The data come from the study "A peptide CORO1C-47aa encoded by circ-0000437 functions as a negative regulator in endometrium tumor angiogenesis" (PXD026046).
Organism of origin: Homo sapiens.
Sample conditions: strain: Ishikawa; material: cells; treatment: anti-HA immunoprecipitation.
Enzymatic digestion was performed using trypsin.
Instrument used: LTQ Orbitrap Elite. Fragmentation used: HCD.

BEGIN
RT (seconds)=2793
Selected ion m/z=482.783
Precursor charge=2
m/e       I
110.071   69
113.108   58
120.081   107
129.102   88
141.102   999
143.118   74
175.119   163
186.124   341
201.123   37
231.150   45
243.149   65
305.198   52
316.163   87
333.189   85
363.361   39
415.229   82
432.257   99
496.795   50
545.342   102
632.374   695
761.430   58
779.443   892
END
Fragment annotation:
175.119  y1 +R
432.257  y4 +VGT
545.342  y5 +I
779.443  y7 +FS
186.124  b1 +(cam)-K
333.189  b2 +F
632.374  b5 +SIV
415.229  y4-NH3
761.430  y7-H2O
316.163  b2-NH3
305.198  a2
201.123  internal-SI
120.081  imm. F
ID: (cam)-KFSIVGTR [high]
Molecular formula: C43H73N13O12 | Cleavages seen: 6 of 7 | Precursor neutral mass: 963.551 Da | Order taken from the database: G6-T7